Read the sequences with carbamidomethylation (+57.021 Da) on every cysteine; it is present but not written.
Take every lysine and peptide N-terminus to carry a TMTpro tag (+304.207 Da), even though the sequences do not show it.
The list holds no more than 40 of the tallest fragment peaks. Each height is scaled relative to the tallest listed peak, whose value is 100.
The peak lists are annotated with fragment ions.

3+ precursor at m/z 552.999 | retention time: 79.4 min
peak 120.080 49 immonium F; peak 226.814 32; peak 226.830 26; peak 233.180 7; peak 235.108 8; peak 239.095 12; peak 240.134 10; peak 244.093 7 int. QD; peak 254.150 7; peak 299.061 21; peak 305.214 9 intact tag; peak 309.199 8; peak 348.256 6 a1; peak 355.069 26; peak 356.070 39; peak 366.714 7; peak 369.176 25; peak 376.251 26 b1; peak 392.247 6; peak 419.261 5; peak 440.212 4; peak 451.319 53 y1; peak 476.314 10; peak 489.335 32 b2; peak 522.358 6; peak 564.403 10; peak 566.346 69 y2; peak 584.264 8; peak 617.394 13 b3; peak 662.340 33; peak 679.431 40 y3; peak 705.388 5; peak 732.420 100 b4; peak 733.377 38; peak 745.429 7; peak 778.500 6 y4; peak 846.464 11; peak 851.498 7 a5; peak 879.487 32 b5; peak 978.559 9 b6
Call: ALQDFVIDK
Match probability: 99%
Also possible: none
Calculated monoisotopic mass: 1655.9744 Da
Share of listed intensity explained: 55%
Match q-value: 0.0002
Stretches of unproven order: none

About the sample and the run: The digesting enzyme was trypsin. Spectra were acquired on Orbitrap Fusion Lumos.